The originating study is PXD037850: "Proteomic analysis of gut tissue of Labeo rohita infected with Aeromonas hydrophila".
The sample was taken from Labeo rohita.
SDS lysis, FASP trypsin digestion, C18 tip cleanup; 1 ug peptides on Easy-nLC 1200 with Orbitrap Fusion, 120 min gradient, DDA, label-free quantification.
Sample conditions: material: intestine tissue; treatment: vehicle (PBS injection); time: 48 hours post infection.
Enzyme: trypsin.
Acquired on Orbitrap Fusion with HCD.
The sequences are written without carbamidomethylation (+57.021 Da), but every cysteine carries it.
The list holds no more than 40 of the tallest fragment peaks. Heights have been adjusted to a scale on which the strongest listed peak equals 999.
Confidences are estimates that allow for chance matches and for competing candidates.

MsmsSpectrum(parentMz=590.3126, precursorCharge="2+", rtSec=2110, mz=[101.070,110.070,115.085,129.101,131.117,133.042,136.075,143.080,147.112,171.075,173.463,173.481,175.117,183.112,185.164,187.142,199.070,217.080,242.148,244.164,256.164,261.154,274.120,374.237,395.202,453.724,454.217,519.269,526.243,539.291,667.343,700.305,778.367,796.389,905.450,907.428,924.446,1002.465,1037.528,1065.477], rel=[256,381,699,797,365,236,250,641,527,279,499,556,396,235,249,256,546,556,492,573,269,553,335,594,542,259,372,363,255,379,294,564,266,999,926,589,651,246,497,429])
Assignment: [Carbamyl]-VLQEQGTHPK (highly likely, 90%)
Monoisotopic mass: 1178.6044 Da | Precursor error: +5.3 ppm | Matched intensity: 50% | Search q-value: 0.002 | Observed mass: 1178.611 Da | Order not shown by the fragments: G6-H8
Peak identities: imm Q (101.070), imm H (110.070), a1 (115.085), y1-H2O (129.101), b1 (143.080), y1 (147.112), LQ internal (242.148), y2 (244.164), b2 (256.164), y8-H2O++ (453.724), y8-NH3++ (454.217), y9++ (519.269), y5 (539.291), y6 (667.343), y7 (796.389), y8-NH3 (907.428), y8 (924.446), y9 (1037.528)